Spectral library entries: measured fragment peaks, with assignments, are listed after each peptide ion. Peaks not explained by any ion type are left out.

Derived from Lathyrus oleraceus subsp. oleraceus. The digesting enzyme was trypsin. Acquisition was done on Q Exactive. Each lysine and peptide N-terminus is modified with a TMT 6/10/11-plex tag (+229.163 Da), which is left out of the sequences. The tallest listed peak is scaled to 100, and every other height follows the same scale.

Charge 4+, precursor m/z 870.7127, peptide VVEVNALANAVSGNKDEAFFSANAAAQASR
120.08	11	Imm-F
158.09	7	y1-NH3
175.12	8	y1
185.13	2	int(AL)
186.09	10	int(NA)
200.10	2	int(AQ)
214.12	6	int(VN)
230.17	21	cleaved tag
257.12	6	int(ANA)
262.15	2	y2
299.17	2	int(NAL)
301.24	4	a1
316.16	2	y3-NH3
329.24	9	b1
333.19	2	y3
428.31	11	b2
461.25	4	y4
532.28	8	y5
557.35	38	b3
603.32	12	y6
656.42	25	b4
674.36	6	y7
742.47	2	a5
770.46	70	b5
788.40	10	y8
813.50	7	a6
841.50	100	b6
859.44	6	y9
946.47	12	y10
954.58	22	b7
1014.01	2	y17²⁺
1025.62	12	b8
1093.54	9	y11
1135.57	2	y20²⁺
1210.70	29	b10
1228.11	2	y22²⁺
1240.61	4	y12
1311.65	4	y13
1440.68	4	y14
2040.15	3	b16
2171.06	21	y19
2270.14	8	y20
P(correct): 0.99

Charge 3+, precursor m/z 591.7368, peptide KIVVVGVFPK
120.08	16	Imm-F
230.17	69	cleaved tag
376.28	29	y1
473.33	74	y2
559.43	17	a1
587.43	31	b1
620.40	12	y3
672.52	36	a2
700.51	52	b2
771.59	34	a3
776.49	10	y5
799.58	100	b3
870.66	19	a4
875.56	5	y6
898.65	52	b4
969.73	6	a5
997.71	19	b5
1054.74	55	b6
1153.81	8	b7
P(correct): 0.99